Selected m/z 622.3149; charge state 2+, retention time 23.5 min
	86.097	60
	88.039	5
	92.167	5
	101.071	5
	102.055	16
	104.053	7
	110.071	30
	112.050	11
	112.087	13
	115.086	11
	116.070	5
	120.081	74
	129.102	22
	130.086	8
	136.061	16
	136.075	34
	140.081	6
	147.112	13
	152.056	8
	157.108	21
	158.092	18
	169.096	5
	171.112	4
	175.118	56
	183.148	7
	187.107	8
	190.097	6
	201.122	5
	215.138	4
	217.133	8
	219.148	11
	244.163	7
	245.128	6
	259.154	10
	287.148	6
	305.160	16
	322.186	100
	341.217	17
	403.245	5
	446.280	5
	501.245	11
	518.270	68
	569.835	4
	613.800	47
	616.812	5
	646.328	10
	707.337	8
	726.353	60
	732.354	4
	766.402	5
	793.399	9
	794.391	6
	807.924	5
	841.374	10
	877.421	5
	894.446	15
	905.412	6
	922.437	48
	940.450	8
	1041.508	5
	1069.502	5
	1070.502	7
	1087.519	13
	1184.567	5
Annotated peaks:
immonium D 88.04
immonium E 102.06
immonium R-NH3 112.09
immonium F 120.08
y1-H2O 157.11
y1-NH3 158.09
y1 175.12
b2-NH3 287.15
y2-NH3 305.16
y2 322.19
b3 403.25
b4-NH3 501.25
b4 518.27
p-NH3^2 613.80
b6 646.33
y6 726.35
b7 793.40
y7 841.37
a8 894.45
b8-NH3 905.41
b8 922.44
y8 940.45
a9 1041.51
b9 1069.50
y9-NH3 1070.50
y9 1087.52
Proposed peptide: RFVDAGFEFR [99%]
Mass error: +0.6 ppm
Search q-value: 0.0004
Organism: Caulobacter vibrioides
Neutral mass: 1242.615 Da
Order not shown by the fragments: A5-G6

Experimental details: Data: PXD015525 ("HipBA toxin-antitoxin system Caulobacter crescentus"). Organism(s): Caulobacter vibrioides NA1000. Experimental condition: strain: NA1000; material: cells; genotype: wild type; time: exponential phase; medium: PYE; extract: SCX fraction, IMAC phosphopeptide enrichment. Proteolysis: trypsin. Which instrument and fragmentation? Q Exactive and HCD.